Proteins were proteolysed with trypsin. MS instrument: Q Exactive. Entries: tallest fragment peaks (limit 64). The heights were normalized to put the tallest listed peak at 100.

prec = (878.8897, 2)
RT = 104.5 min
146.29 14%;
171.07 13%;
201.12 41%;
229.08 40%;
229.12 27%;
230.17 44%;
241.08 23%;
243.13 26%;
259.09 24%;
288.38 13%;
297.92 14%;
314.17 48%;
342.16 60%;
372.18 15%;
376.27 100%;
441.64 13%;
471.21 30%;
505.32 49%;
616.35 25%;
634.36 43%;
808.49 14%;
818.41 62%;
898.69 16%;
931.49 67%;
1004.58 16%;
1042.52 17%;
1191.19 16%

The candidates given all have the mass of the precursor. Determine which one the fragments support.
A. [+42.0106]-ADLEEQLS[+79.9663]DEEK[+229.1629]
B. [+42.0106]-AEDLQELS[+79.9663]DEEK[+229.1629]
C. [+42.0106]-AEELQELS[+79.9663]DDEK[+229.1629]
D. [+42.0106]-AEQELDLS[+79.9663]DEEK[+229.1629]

A: [+42.0106]-ADLEEQLS[+79.9663]DEEK[+229.1629].

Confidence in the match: 99%
Assignments: int DL-CO 201.12, b2 229.08, int DL 229.12, tag ion 230.17, int EE-H2O 241.08, int LE 243.13, int EE 259.09, a3 314.17, b3 342.16, int LEE 372.18, y1 376.27, b4 471.21, y2 505.32, y3-H2O 616.35, y3 634.36, y5-H3PO4 818.41, y6-H3PO4 931.49